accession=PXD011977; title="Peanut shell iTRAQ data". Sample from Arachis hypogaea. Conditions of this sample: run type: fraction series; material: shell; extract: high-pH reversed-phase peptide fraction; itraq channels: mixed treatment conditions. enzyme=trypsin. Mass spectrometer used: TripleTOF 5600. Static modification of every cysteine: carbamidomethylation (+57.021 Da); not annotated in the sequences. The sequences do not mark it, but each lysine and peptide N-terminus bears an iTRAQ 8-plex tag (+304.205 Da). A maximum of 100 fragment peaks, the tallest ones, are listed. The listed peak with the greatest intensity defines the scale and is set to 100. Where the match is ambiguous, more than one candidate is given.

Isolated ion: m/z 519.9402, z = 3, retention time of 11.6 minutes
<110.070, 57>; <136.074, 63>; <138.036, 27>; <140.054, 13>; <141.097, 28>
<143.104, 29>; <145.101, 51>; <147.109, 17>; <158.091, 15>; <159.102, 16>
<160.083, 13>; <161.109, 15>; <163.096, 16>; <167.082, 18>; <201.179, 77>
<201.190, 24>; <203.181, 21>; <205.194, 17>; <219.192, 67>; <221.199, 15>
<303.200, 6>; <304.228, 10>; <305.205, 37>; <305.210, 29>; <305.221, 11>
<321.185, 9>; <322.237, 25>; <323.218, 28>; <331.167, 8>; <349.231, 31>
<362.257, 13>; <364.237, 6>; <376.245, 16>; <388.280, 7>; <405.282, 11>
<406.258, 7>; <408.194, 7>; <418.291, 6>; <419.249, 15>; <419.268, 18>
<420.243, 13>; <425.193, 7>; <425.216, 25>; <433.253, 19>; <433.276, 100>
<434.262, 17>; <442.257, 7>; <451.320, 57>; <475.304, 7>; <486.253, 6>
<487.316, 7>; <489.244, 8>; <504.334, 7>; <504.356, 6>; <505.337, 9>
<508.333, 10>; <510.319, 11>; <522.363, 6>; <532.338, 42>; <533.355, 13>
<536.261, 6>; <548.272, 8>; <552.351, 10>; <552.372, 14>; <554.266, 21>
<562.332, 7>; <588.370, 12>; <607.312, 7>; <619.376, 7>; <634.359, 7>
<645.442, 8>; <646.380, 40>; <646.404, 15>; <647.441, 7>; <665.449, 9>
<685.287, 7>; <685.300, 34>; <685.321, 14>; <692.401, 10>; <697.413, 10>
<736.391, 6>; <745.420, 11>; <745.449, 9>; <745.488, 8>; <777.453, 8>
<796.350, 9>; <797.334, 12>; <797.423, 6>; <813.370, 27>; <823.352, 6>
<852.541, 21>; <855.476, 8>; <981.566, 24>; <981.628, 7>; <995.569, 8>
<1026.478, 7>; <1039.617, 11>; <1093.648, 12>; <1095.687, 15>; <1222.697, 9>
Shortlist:
* QVNVQMEYSR | 99%
Modified residues: only the fixed ones; Chemical formula: C59[13C]7H108N19[15N]O21S; Calculated monoisotopic mass: 1556.7924 Da; Error: +4.1 ppm; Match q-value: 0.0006
Marked peaks:
136.07	immonium Y
158.09	y1-NH3
405.28	a1
408.19	y3-NH3
425.22	y3
433.28	b1
532.34	b2
554.27	y4
646.38	b3
685.30	y5
745.45	b4
813.37	y6
1026.48	y8